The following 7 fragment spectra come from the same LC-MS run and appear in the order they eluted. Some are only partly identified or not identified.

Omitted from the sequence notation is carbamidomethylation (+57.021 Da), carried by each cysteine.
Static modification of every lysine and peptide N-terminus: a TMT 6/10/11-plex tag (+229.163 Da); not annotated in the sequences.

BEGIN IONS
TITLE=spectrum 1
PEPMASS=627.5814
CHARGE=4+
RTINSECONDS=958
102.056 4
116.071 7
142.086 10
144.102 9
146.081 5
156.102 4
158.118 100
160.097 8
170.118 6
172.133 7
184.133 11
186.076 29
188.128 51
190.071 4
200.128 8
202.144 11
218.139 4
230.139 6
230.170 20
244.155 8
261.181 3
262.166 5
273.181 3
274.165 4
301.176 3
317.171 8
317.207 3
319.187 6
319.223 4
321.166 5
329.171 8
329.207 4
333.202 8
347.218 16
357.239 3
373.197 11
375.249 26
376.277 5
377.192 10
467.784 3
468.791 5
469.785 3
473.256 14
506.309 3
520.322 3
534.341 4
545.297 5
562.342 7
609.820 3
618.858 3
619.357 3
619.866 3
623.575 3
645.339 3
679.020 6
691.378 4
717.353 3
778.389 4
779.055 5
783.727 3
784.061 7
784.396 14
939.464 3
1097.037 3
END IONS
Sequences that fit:
1. GADSGGEKEEGANREGEK	0.90
Explained peaks: imm(E) = 102.06 | tag ion = 230.17 | y2-18(2+) = 244.16 | y1 = 376.28 | b3 = 473.26 | y8(2+) = 545.30 | y3 = 562.34 | y9(2+) = 609.82 | b9(2+) = 645.34 | y15(3+) = 679.02 | y4 = 691.38 | y16(3+) = 717.35

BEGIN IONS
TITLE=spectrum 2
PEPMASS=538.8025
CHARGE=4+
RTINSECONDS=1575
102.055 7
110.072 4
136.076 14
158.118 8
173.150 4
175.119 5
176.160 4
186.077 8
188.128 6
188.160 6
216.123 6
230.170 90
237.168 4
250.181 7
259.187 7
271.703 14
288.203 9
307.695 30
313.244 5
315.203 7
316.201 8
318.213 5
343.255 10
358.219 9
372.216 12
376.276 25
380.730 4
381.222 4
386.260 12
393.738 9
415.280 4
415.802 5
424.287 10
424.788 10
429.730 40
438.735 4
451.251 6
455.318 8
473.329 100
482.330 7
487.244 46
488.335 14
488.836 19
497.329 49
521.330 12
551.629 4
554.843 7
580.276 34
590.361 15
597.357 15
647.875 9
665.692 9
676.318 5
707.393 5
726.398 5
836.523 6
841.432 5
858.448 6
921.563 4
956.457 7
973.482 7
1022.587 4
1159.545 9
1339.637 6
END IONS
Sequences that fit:
1. LRDEDDADYKPK	0.99
Explained peaks: imm(E) = 102.06 | imm(Y) = 136.08 | tag ion = 230.17 | y2(2+) = 237.17 | b2(2+) = 250.18 | b3(2+) = 307.70 | b1 = 343.26 | b4(2+) = 372.22 | y1 = 376.28 | y3(2+) = 415.80 | b5(2+) = 429.73 | y2-18 = 455.32 | y2 = 473.33 | b2-17 = 482.33 | b6(2+) = 487.24 | y4(2+) = 497.33 | internal-YK = 521.33 | y5(2+) = 554.84 | b8(2+) = 580.28 | y6(2+) = 590.36 | b3-17 = 597.36 | y7(2+) = 647.88 | internal-ADYK = 707.39 | b4-17 = 726.40 | b5-17 = 841.43 | b5 = 858.45 | b6-17 = 956.46 | b6 = 973.48 | b8 = 1159.55

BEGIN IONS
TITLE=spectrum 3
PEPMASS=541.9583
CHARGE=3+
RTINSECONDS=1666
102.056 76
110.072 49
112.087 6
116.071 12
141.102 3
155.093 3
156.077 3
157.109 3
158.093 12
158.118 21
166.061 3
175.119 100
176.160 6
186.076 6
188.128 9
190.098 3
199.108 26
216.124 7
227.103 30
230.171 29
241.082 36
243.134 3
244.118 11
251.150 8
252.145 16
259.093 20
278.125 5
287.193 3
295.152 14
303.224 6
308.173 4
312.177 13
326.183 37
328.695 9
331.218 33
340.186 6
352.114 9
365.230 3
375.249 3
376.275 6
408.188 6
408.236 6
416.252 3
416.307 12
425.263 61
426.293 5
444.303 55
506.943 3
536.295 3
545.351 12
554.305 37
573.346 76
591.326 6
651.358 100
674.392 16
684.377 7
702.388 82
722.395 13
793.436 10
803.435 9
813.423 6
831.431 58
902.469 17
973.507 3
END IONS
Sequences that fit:
1. TIEEEAAPEIHR	0.99
Explained peaks: imm(E) = 102.06 | imm(H) = 110.07 | imm(R-17) = 112.09 | y1-18 = 157.11 | y1-17 = 158.09 | y1 = 175.12 | internal-PE-28 = 199.11 | internal-PE = 227.10 | tag ion = 230.17 | internal-EE-18 = 241.08 | internal-IE = 243.13 | internal-IH = 251.15 | internal-EE = 259.09 | y2-17 = 295.15 | a1 = 303.22 | y2 = 312.18 | y5(2+) = 326.18 | b1 = 331.22 | internal-PEI = 340.19 | y3-17 = 408.24 | a2 = 416.31 | y3 = 425.26 | b2-18 = 426.29 | b2 = 444.30 | y4-18 = 536.30 | a3 = 545.35 | y4 = 554.31 | b3 = 573.35 | y5 = 651.36 | a4 = 674.39 | b4-18 = 684.38 | b4 = 702.39 | y6 = 722.40 | y7 = 793.44 | a5 = 803.44 | b5-18 = 813.42 | b5 = 831.43 | b6 = 902.47 | b7 = 973.51

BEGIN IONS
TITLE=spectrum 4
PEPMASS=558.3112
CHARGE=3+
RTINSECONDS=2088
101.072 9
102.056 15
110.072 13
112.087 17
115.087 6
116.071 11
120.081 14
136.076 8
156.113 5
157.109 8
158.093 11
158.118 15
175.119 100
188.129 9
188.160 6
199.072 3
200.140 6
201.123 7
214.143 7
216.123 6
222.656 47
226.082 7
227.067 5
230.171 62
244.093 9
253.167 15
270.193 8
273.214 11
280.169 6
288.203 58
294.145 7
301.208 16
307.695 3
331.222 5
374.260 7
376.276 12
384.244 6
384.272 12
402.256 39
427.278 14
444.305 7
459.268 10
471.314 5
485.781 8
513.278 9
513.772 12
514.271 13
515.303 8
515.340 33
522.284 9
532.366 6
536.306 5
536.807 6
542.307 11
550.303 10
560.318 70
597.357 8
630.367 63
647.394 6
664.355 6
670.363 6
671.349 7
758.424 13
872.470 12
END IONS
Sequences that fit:
1. ATIDQNLEDLRR	0.99
Explained peaks: imm(Q) = 101.07 | imm(E) = 102.06 | imm(R-17) = 112.09 | y1-18 = 157.11 | y1-17 = 158.09 | y1 = 175.12 | y3-17(2+) = 214.14 | y3(2+) = 222.66 | tag ion = 230.17 | internal-DQ = 244.09 | internal-LR = 270.19 | a1 = 273.21 | y4(2+) = 280.17 | b1 = 301.21 | y2 = 331.22 | a2 = 374.26 | b2-18 = 384.24 | b2 = 402.26 | y3-17 = 427.28 | y3 = 444.31 | y8-18(2+) = 513.28 | y8-17(2+) = 513.77 | y8-17(2+) M+1 = 514.27 | b3 = 515.34 | y8(2+) = 522.28 | y4-17 = 542.31 | b4 = 630.37 | y5-18 = 670.36 | y5-17 = 671.35 | b5 = 758.42 | b6 = 872.47

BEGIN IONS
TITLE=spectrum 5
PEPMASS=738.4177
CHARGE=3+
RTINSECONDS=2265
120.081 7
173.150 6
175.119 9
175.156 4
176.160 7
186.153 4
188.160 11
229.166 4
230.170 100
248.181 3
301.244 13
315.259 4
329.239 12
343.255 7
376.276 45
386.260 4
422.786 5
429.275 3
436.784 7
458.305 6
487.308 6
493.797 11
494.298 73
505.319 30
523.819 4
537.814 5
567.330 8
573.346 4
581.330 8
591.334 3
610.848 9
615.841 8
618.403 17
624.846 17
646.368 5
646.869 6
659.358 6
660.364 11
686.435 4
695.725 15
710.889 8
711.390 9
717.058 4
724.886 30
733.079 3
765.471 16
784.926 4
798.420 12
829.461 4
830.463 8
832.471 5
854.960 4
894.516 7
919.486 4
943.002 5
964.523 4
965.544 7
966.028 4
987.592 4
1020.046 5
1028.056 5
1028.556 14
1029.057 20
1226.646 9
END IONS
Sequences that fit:
1. VGKEDSSSAEFLEK	0.99
Explained peaks: imm(F) = 120.08 | tag ion = 230.17 | a1 = 301.24 | b1 = 329.24 | y1 = 376.28 | b2 = 386.26 | b4(2+) = 436.78 | y2-18 = 487.31 | b5(2+) = 494.30 | y2 = 505.32 | b6(2+) = 537.81 | b7(2+) = 581.33 | b8-18(2+) = 615.84 | y3 = 618.40 | b8(2+) = 624.85 | internal-GKED = 659.36 | b9(2+) = 660.36 | b10(2+) = 724.89 | y4 = 765.47 | b11(2+) = 798.42 | b12(2+) = 854.96 | y5 = 894.52 | b13(2+) = 919.49 | y13(2+) = 943.00 | y6 = 965.54 | b5 = 987.59 | y9 = 1226.65

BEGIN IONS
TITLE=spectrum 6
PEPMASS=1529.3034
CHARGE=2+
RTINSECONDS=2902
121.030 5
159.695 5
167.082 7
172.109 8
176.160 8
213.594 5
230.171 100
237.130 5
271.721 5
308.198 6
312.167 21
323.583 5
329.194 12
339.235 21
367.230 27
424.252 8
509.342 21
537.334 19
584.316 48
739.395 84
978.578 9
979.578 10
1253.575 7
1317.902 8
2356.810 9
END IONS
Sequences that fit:
1. HGLSDPSEITPPIQAQDM(ox)IVVPSAPGR	0.60
2. other	0.40
Explained peaks: tag ion = 230.17 | internal-PPI = 308.20 | y3-17 = 312.17 | y3 = 329.19 | a1 = 339.24 | b1 = 367.23 | b2 = 424.25 | a3 = 509.34 | b3 = 537.33 | y6 = 584.32 | b5 = 739.40 | y10-64 = 978.58 | y10-64 M+1 = 979.58

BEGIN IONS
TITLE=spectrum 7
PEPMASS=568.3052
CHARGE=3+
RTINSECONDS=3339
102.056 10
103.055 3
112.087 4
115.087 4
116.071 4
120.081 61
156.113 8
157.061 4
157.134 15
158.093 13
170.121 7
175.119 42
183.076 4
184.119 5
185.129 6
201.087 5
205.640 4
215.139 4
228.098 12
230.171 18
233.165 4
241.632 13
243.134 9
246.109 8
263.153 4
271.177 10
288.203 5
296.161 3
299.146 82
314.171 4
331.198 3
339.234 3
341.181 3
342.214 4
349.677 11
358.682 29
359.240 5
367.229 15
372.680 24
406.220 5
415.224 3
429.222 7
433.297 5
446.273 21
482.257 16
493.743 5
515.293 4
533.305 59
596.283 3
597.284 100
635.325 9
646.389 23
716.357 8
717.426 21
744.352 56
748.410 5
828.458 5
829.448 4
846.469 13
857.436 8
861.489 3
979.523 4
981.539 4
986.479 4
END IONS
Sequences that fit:
1. HDDFLEAISSALR	0.99
Explained peaks: imm(E) = 102.06 | imm(R-17) = 112.09 | imm(F) = 120.08 | internal-AI-28 = 157.13 | y1-17 = 158.09 | y1 = 175.12 | internal-EA-18 = 183.08 | b1(2+) = 184.12 | internal-AI = 185.13 | internal-EA = 201.09 | internal-LE-28 = 215.14 | internal-SSA-18 = 228.10 | tag ion = 230.17 | b2(2+) = 241.63 | internal-LE = 243.13 | internal-SSA = 246.11 | y2-17 = 271.18 | y2 = 288.20 | internal-LEA-18 = 296.16 | b3(2+) = 299.15 | internal-LEA = 314.17 | a1 = 339.23 | y3-17 = 342.21 | y3 = 359.24 | b1 = 367.23 | b4(2+) = 372.68 | y8-17(2+) = 415.22 | b5(2+) = 429.22 | y4 = 446.27 | b2 = 482.26 | b6(2+) = 493.74 | y5-18 = 515.29 | y5 = 533.31 | b3 = 597.28 | y6 = 646.39 | a4 = 716.36 | y7 = 717.43 | b4 = 744.35 | y8-18 = 828.46 | y8-17 = 829.45 | y8 = 846.47 | b5 = 857.44 | b6 = 986.48

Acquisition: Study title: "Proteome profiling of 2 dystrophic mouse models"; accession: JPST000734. Source species: Mus musculus. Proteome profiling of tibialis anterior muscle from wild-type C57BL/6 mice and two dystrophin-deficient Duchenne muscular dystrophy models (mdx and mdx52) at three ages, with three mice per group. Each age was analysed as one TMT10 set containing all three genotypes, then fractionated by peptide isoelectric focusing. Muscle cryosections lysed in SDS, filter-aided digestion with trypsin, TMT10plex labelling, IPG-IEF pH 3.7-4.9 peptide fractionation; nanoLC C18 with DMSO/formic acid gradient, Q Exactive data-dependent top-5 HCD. Digestion: trypsin. Recorded with HCD fragmentation (instrument: Q Exactive).